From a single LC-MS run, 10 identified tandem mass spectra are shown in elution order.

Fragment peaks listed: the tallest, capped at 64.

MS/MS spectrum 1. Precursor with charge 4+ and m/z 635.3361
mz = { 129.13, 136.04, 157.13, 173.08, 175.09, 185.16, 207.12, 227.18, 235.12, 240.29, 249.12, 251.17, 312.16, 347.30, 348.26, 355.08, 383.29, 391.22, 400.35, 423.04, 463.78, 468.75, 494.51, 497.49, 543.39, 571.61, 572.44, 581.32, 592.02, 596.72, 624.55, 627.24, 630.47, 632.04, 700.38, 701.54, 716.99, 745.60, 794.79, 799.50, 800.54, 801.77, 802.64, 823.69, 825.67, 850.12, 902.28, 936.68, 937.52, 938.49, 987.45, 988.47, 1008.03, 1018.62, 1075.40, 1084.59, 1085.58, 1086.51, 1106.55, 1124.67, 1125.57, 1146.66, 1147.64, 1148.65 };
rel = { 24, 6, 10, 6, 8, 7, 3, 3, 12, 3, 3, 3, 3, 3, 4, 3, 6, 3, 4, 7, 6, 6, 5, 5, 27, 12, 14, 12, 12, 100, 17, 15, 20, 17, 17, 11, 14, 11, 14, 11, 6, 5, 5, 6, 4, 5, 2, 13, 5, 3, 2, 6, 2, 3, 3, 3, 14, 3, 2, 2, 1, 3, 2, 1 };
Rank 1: GVPHLYPEGVSKQPLHVSTEAHR - almost certain
Theoretical neutral mass: 2537.3139 Da | Cleavages seen: 8 of 22 | Source protein: Protein TANC1 (Tanc1, Q0VGY8) | Protein positions: 1817-1839 | Neutral mass: 2537.315 Da
Fragment ions:
- a2, 129.13
- y6, 700.38
- y19^3+, 716.99
- y14^2+ or y21^3+, 794.79
- y17^2+ or y8, 936.68
- y13^2+ or b14^2+, 745.60
- y7, 799.50
- b2 or y1-H2O, 157.13
- y1, 175.09
- y7 isotope, 800.54
- immonium Y, 136.04
- y15^2+, 823.69
- y3, 383.29
- y7^2+, 400.35
- y10, 1146.66
- y2, 312.16
- b4, 391.22
- y10 isotope, 1147.64

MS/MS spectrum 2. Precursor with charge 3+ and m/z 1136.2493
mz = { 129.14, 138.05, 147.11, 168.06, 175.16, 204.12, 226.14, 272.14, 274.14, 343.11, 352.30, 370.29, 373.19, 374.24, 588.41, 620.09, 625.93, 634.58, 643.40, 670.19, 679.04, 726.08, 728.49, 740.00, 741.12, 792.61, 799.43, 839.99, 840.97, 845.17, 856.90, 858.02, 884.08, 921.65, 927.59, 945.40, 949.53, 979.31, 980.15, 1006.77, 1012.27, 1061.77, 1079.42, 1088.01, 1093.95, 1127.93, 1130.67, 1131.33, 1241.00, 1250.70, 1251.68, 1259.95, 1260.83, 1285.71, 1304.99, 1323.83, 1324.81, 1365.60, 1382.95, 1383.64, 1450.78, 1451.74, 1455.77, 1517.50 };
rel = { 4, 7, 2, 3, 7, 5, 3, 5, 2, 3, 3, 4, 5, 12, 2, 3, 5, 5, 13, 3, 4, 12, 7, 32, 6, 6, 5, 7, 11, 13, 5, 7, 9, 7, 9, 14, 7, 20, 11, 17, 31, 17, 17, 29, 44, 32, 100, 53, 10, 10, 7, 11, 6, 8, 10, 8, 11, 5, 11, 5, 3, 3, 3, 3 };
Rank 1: RSELLESLNKDAVKEEDSLHWQRPGDVQK - almost certain
Theoretical neutral mass: 3405.7277 Da | Cleavages seen: 14 of 28 | Source protein: Pregnancy zone protein (Pzp, Q61838) | Protein positions: 1175-1203 | Neutral mass: 3405.726 Da
Fragment ions:
- parent-H2O^3+, 1130.67
- b26^3+ or y26^3+, 1012.27
- b28^3+, 1088.01
- b17^2+, 979.31
- b19^2+, 1079.42
- y18^2+, 1061.77
- y6, 643.40
- y12^2+, 726.08
- y3, 374.24
- b23^2+, 1382.95
- b21^2+, 1241.00
- y10, 1250.70
- b22^2+, 1304.99
- y8, 927.59
- b11, 1285.71
- y2^2+, 138.05
- y10 isotope, 1251.68
- b16^2+, 921.65
- b14^2+, 792.61
- y7, 799.43
- b15^2+, 856.90
- b3, 373.19
- y10^2+, 625.93
- y12, 1450.78
- y12 isotope, 1451.74
- b13, 1455.77
- b26^2+, 1517.50
- b2-H2O, 226.14
- y1, 147.11

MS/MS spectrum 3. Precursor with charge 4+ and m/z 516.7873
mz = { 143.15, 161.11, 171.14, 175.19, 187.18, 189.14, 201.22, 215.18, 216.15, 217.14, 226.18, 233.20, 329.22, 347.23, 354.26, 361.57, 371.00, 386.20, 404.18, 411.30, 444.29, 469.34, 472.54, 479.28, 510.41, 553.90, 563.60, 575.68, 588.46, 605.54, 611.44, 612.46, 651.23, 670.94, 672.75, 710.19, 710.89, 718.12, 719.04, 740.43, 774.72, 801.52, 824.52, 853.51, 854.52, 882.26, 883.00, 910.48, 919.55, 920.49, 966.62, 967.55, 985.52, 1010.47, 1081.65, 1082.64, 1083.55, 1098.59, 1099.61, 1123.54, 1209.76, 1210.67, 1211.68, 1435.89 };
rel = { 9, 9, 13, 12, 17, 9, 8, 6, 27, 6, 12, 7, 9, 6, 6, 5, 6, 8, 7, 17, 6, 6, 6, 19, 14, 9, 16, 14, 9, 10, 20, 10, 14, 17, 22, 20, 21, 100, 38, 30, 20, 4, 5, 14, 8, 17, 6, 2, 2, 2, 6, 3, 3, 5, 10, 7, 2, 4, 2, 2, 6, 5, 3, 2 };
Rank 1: LGMSQIPQKDLLETVHVR - almost certain
Theoretical neutral mass: 2063.1197 Da | Cleavages seen: 14 of 17 | Source protein: Utrophin (Utrn, E9Q6R7) | Protein positions: 642-659 | Neutral mass: 2063.120 Da
Fragment ions:
- y12^2+, 718.12
- y6, 740.43
- y5, 611.44
- y13^2+, 774.72
- y12^3+, 479.28
- y3, 411.30
- y15^2+, 882.26
- y7, 853.51
- y17^3+, 651.23
- y4, 510.41
- b2, 171.14
- y1, 175.19
- y10^2+, 605.54
- y5 isotope, 612.46
- y9, 1081.65
- a2, 143.15
- y15^3+, 588.46
- y7 isotope, 854.52
- y9 isotope, 1082.64
- y6^2+, 371.00
- y10, 1209.76
- y8, 966.62
- y10 isotope, 1210.67
- b10, 1098.59
- y8 isotope, 967.55
- b10 isotope, 1099.61
- b13-H2O, 1435.89

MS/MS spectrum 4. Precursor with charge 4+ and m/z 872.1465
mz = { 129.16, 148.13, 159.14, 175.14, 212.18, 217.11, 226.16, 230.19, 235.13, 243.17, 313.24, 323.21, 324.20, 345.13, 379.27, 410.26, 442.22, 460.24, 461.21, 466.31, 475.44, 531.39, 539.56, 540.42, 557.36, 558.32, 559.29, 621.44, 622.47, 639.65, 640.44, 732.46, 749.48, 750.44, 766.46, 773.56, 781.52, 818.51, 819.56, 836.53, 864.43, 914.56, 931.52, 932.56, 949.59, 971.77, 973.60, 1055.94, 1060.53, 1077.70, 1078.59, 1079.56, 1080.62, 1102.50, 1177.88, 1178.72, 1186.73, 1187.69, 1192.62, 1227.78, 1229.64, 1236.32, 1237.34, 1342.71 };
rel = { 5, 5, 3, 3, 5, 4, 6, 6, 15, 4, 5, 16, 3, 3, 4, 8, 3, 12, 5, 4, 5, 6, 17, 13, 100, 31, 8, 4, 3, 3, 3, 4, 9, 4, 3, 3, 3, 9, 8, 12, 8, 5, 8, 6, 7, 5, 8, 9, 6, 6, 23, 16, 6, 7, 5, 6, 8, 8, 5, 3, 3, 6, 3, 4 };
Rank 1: QLHIEGASLELSDDDTESKTSDVNDTQPPQSE - almost certain
Theoretical neutral mass: 3484.5601 Da | Cleavages seen: 14 of 31 | Source protein: Myosin-10 (Myh10, Q61879) | Protein positions: 1945-1976 | Neutral mass: 3484.557 Da
Fragment ions:
- y5, 557.36
- y5 isotope, 558.32
- b10, 1078.59
- b10 isotope, 1079.56
- y2, 235.13
- b8, 836.53
- y4, 460.24
- b8-H2O, 818.51
- b7, 749.48
- b9-H2O, 931.52
- b22^2+, 1186.73
- b9, 949.59
- b10-H2O, 1060.53
- b23^2+, 1236.32
- y1, 148.13
- y4 isotope, 461.21
- y2-H2O, 217.11
- b7 isotope, 750.44
- b5, 621.44
- b3, 379.27
- b7-NH3, 732.46
- y3-H2O, 345.13
- y4-H2O, 442.22
- y14^2+, 773.56
- y11, 1229.64

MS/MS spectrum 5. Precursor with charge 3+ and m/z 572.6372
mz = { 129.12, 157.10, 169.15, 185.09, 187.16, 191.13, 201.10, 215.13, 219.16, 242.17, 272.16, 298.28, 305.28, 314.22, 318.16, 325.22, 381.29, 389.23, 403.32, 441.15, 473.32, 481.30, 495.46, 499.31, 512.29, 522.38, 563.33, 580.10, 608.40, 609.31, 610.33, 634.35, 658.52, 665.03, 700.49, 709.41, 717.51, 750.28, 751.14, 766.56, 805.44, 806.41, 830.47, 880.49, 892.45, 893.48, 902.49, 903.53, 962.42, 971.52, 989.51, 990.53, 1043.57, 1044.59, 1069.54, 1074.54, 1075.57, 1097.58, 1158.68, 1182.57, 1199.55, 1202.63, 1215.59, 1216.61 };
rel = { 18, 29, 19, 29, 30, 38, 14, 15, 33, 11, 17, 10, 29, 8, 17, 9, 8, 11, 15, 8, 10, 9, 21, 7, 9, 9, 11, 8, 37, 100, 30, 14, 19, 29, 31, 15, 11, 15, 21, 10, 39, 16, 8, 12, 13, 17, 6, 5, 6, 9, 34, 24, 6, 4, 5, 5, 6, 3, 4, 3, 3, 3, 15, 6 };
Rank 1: AASLSSPLPSPVPSSYR - highly likely
Theoretical neutral mass: 1714.8890 Da | Cleavages seen: 6 of 16 | Neutral mass: 1714.890 Da
Fragment ions:
- y5, 609.31
- y7, 805.44
- y9, 989.51
- y5 isotope, 610.33
- y1-H2O, 157.10
- y5^2+, 305.28
- y9 isotope, 990.53
- y9^2+, 495.46
- b10-H2O, 893.48
- y7 isotope, 806.41
- b8-H2O, 709.41
- y7^2+, 403.32
- y8, 892.45
- y4, 512.29
- b4-H2O, 325.22
- b6-H2O, 499.31
- y11-NH3, 1182.57
- y11, 1199.55

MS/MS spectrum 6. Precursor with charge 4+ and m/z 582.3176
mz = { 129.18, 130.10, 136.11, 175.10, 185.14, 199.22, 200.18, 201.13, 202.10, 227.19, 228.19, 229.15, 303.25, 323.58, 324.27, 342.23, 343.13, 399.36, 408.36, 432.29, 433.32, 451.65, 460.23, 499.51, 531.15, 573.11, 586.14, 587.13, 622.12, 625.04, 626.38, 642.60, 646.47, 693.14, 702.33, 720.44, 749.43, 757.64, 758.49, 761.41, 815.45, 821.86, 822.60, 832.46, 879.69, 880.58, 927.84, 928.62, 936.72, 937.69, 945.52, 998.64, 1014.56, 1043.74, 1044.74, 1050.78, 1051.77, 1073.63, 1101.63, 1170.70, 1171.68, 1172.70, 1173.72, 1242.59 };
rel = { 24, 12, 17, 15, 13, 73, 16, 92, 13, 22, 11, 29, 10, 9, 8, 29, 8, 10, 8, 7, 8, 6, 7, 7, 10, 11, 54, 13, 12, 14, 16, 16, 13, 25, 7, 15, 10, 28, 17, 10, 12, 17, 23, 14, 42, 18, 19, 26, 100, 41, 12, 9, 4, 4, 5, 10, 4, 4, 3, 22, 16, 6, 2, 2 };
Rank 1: LLDINDEETLPKLADTLEKR - almost certain
Theoretical neutral mass: 2325.2428 Da | Cleavages seen: 17 of 19 | Source protein: Kinesin-like protein KIF23 (Kif23, E9Q5G3) | Protein positions: 486-505 | Neutral mass: 2325.241 Da
Fragment ions:
- y16^2+, 936.72
- a2, 199.22
- y10^2+, 586.14
- y15^2+, 879.69
- b3, 342.23
- y13^2+, 757.64
- y12^2+, 693.14
- b2, 227.19
- y10, 1170.70
- y14^2+, 821.86
- y11^2+, 642.60
- y10 isotope, 1171.68
- y1, 175.10
- y16^3+, 625.04
- y7, 832.46
- y5, 646.47
- y8, 945.52
- y7-NH3, 815.45
- y2, 303.25
- y6, 761.41
- y18^2+, 1050.78
- y3, 432.29
- b9, 1043.74
- y9, 1073.63

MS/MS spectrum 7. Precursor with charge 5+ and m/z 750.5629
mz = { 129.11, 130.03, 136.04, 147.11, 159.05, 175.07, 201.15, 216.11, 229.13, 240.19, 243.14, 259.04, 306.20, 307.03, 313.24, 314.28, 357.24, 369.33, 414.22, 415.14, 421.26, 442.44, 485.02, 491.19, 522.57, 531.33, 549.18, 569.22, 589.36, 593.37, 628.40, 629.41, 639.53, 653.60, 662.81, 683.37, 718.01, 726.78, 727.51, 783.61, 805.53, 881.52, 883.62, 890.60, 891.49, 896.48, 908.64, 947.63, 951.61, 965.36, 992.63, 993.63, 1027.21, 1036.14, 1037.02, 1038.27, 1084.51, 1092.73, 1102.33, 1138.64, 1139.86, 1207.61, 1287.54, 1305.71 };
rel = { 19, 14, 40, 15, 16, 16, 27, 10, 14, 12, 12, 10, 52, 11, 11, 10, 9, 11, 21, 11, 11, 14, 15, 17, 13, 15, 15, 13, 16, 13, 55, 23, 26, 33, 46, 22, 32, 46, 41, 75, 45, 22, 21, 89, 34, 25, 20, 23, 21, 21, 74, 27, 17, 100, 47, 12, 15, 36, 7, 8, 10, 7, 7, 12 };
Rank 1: RGLSPQEKAELDQLLSGFGLEDSASSHKDMTDMR - almost certain
Theoretical neutral mass: 3747.7832 Da | Cleavages seen: 16 of 33 | Source protein: Tensin-3 (Tns3, Q5SSZ5) | Protein positions: 415-448 | Neutral mass: 3747.778 Da
Fragment ions:
- y19^2+, 1036.14
- y16^2+, 890.60
- b14^2+, 783.61
- y18^2+, 992.63
- y2, 306.20
- b13^2+, 726.78
- b12^2+, 662.81
- y14^2+, 805.53
- y20^2+, 1092.73
- y5, 653.60
- b6, 639.53
- y7 or b8, 896.48
- y12^2+, 683.37
- b4, 414.22
- b16^2+, 883.62
- a1, 129.11
- y1, 175.07
- b10^2+, 549.18
- y3, 421.26
- y10, 1207.61
- y9-H2O, 1102.33

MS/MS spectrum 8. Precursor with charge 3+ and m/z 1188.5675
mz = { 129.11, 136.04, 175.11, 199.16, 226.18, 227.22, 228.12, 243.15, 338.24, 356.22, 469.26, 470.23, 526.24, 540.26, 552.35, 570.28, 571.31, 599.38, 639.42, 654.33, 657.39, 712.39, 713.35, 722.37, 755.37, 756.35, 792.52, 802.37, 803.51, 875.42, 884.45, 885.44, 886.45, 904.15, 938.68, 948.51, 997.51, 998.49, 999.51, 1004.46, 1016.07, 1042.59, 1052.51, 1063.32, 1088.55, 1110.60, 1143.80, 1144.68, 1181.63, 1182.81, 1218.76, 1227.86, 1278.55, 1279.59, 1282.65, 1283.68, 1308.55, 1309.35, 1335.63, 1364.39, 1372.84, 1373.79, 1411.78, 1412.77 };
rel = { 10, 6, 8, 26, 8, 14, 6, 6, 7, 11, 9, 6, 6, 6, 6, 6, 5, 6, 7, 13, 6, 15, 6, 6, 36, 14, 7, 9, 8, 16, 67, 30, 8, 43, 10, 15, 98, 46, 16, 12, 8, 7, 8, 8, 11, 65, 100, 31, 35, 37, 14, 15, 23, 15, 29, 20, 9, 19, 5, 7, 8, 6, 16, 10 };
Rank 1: LLGGQTSYQSAGDPKEDELYETAIIETNCVYR - almost certain
Theoretical neutral mass: 3562.6774 Da | Cleavages seen: 18 of 31 | Source protein: Supervillin (Svil, Q8K4L3) | Protein positions: 1492-1523 | Neutral mass: 3562.681 Da
Fragment ions:
- y19^2+, 1143.80
- y8, 997.51
- y7, 884.45
- y9, 1110.60
- y8 isotope, 998.49
- parent-H2O^3+, 1182.81
- y6, 755.37
- y10, 1181.63
- y7 isotope, 885.44
- y11, 1282.65
- a2, 199.16
- b13, 1278.55
- y11 isotope, 1283.68
- y12, 1411.78
- b23^2+, 1227.86
- b13 isotope, 1279.59
- b9, 948.51
- b23-H2O^2+, 1218.76
- b2, 227.22
- y6 isotope, 756.35
- y5, 654.33
- b11-H2O, 1088.55
- y12 isotope, 1412.77
- b8-H2O, 802.37
- y23^2+, 1308.55
- b5, 469.26
- y1, 175.11
- y24^2+, 1372.84
- y2, 338.24
- b7-H2O, 639.42
- a8, 792.52
- b6-H2O, 552.35
- b6, 570.28
- immonium Y, 136.04
- b7, 657.39
- y4, 540.26

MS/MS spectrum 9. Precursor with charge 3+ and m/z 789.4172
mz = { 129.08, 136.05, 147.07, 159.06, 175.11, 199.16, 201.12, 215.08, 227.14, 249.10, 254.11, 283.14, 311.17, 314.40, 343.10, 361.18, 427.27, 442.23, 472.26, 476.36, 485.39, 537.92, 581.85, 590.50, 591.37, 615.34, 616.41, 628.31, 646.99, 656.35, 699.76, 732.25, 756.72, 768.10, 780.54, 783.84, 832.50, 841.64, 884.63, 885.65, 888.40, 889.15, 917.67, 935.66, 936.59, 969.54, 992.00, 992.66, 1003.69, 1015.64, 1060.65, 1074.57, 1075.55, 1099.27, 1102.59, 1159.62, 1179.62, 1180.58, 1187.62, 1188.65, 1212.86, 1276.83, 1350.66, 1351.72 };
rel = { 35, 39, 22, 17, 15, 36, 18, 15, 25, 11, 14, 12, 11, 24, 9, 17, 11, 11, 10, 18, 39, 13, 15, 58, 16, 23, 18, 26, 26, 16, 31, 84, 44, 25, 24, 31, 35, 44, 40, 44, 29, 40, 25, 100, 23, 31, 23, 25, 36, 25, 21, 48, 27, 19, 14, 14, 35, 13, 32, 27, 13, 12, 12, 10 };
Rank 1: GDLREFLGGEIPLHQLDDLTK - almost certain
Theoretical neutral mass: 2365.2278 Da | Cleavages seen: 10 of 20 | Source protein: Unconventional myosin-XIX (Myo19, Q5SV80) | Protein positions: 22-42 | Neutral mass: 2365.230 Da
Fragment ions:
- y19^3+, 732.25
- y10^2+, 590.50
- b10, 1074.57
- y8^2+, 485.39
- b18^2+, 1003.69
- y7, 832.50
- y10, 1179.62
- y1-H2O, 129.08
- b11, 1187.62
- b13^2+, 699.76
- y8, 969.54
- b8 or b16^2+, 888.40
- b10 isotope, 1075.55
- b11 isotope, 1188.65
- y11^2+, 646.99
- b14^2+, 768.10
- y1, 147.07
- y4, 476.36
- y3, 361.18
- y5, 591.37
- y10 isotope, 1180.58
- b10^2+, 537.92
- b4, 442.23

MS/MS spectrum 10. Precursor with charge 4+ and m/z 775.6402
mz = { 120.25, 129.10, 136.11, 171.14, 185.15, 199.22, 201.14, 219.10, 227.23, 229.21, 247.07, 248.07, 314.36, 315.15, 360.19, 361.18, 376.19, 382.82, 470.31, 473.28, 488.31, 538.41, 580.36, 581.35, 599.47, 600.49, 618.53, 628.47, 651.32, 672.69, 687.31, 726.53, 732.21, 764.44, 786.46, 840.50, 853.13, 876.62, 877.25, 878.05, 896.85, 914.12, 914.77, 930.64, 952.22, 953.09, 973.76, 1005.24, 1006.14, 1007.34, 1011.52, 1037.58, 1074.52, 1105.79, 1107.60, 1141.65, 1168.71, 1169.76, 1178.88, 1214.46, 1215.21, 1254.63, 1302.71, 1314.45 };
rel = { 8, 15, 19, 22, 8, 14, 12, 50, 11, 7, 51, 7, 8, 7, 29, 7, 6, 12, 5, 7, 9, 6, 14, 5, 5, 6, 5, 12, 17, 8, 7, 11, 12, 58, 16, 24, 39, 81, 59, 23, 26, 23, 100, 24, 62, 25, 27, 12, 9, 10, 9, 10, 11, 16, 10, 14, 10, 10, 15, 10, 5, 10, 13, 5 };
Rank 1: DMLLAEAFSLKQQMEEKDLDIAGFTQK - almost certain
Theoretical neutral mass: 3098.5304 Da | Cleavages seen: 14 of 26 | Source protein: Unconventional myosin-XVIIIa (Myo18a, Q9JMH9) | Protein positions: 1485-1511 | Neutral mass: 3098.532 Da
Fragment ions:
- y25^3+, 952.22
- y15^2+, 877.25
- y7, 764.44
- b2, 247.07
- a2, 219.10
- y22^3+, 853.13
- b3, 360.19
- y24^3+, 914.12
- y6, 651.32
- y20^3+, 786.46
- y20^2+, 1178.88
- y1-H2O, 129.10
- y5, 580.36
- y17^2+, 1005.24
- y7^2+, 382.82
- y10, 1107.60
- b20^2+, 1168.71
- y21^2+, 1214.46
- immonium F, 120.25
- b3 isotope, 361.18
- b2-H2O, 229.21
- b4, 473.28
- y3, 376.19
- y11^2+, 618.53
- y23^2+, 1314.45
- y5 isotope, 581.35

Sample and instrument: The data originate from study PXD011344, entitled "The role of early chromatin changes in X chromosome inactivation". Taxonomy: Mus musculus. Sample details: strain: TX1072 female embryonic stem cell line or derived clone; material: embryonic stem cell nuclear extract; extract: anti-FLAG immunoprecipitation, on-bead digest. For digestion, trypsin was used. Instrument: Orbitrap Fusion (fragmentation by HCD). Fragment tolerance: 0.5 m/z.